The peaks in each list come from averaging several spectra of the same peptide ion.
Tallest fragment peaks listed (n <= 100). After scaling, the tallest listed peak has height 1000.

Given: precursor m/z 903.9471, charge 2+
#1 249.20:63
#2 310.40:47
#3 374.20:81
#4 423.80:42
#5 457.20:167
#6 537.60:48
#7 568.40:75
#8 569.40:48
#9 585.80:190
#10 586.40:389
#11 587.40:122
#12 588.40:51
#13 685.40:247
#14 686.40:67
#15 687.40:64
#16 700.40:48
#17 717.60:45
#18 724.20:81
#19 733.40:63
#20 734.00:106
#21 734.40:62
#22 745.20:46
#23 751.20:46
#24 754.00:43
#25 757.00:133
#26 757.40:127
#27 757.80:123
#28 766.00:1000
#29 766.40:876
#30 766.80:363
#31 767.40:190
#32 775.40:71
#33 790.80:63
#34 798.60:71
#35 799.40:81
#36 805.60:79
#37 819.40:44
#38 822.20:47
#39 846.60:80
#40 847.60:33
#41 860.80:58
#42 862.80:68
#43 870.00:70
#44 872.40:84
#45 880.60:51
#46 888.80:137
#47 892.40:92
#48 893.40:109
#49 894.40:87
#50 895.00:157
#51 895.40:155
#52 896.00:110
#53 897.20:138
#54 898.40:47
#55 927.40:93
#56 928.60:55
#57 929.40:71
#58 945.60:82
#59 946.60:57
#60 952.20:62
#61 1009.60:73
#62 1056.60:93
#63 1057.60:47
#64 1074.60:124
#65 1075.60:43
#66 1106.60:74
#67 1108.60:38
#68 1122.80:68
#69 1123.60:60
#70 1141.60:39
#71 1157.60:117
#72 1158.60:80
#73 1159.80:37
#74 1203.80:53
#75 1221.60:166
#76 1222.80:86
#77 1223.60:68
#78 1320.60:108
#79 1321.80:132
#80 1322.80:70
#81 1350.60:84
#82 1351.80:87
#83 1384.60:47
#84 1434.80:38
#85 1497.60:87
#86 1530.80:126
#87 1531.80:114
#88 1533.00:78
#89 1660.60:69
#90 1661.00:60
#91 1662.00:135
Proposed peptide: YLPIYTEEIVEM[+15.9949]YK [99%]
PTMs: oxidation on M12 | Share of listed intensity explained: 42% | Bond coverage: 12 of 13
Assignments: 310.40 = y2 +YK, 457.20 = y3 +M[+15.9949], 586.40 = y4 +E, 685.40 = y5 +V, 798.60 = y6 +I, 927.40 = y7 +E, 1056.60 = y8 +E, 1157.60 = y9 +T, 1320.60 = y10 +Y, 717.60 = y11 2+ +I, 1530.80 = y12 +P, 766.00 = y12 2+, 374.20 = b3 +YLP, 880.60 = b7, 1009.60 = b8 +E, 1122.80 = b9 +I, 1221.60 = b10 +V, 1350.60 = b11 +E, 1497.60 = b12 +M[+15.9949], 1661.00 = b13 +Y, 568.40 = y4-H2O, 757.00 = y12-H2O 2+, 733.40 = b6-H2O, 1203.80 = b10-H2O, 249.20 = a2, 895.00 = parent-H2O 2+, 587.40 = y4 isotope, 686.40 = y5 isotope, 928.60 = y7 isotope, 1057.60 = y8 isotope, 1158.60 = y9 isotope, 1531.80 = y12 isotope

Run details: Sampled organism(s): Danio rerio. Fragmentation | CID. Fragments were measured at unit resolution, so match them within 0.5 m/z.